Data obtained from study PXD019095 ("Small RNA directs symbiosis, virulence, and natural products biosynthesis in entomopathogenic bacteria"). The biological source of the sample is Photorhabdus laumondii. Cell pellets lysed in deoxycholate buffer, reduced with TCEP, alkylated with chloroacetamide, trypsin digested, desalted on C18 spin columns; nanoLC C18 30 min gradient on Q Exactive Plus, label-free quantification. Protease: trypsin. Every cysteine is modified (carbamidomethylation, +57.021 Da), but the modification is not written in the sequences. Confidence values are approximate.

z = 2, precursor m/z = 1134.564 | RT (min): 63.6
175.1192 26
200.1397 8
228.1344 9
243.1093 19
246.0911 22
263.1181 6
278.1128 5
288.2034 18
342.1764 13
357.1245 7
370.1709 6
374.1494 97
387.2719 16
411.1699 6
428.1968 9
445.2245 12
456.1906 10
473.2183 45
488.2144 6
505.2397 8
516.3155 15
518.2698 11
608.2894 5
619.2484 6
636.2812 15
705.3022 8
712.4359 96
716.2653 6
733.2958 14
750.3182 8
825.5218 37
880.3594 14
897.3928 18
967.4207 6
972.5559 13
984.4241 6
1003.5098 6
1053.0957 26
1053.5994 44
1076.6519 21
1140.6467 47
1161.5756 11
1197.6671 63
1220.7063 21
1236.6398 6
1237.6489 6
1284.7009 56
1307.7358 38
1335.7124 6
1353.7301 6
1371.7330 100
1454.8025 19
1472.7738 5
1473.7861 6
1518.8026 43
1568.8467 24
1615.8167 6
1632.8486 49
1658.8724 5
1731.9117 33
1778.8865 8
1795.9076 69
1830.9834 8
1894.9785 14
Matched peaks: {"175.1192": "y1 +R", "288.2034": "y2 +L", "387.2719": "y3 +V", "516.3155": "y4 +E", "712.4359": "y6 +PV", "825.5218": "y7 +L", "972.5559": "y8 +M(+15.99)", "1140.6467": "y10 +PA", "1197.6671": "y11 +G", "1284.7009": "y12 +S", "1371.7330": "y13 +S", "1518.8026": "y14 +F", "1632.8486": "y15 +N", "1795.9076": "y16 +Y", "1894.9785": "y17 +V", "246.0911": "b2 +MN", "374.1494": "b3 +Q", "473.2183": "b4 +V", "636.2812": "b5 +Y", "750.3182": "b6 +N", "897.3928": "b7 +F", "984.4241": "b8 +S", "1076.6519": "y10-CH4SO", "1220.7063": "y12-CH4SO", "1307.7358": "y13-CH4SO", "1353.7301": "y13-H2O", "1454.8025": "y14-CH4SO", "1568.8467": "y15-CH4SO", "1615.8167": "y15-NH3", "1731.9117": "y16-CH4SO", "1778.8865": "y16-NH3", "1830.9834": "y17-CH4SO", "1003.5098": "y18-NH3^2+", "357.1245": "b3-NH3", "456.1906": "b4-NH3", "733.2958": "b6-NH3", "880.3594": "b7-NH3", "445.2245": "a4", "608.2894": "a5", "200.1397": "internal-QV-CO", "228.1344": "internal-QV", "243.1093": "internal-NQ", "278.1128": "internal-YN", "342.1764": "internal-NQV", "505.2397": "internal-NQVY"}
Best hit: MNQVYNFSSGPAM(+15.99)LPVEVLR - high, 99%
Mods: oxidation on M13; Molecular formula: C100H158N26O30S2; Backbone bonds with an ion: 16 of 19; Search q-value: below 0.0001; Observed mass: 2267.113 Da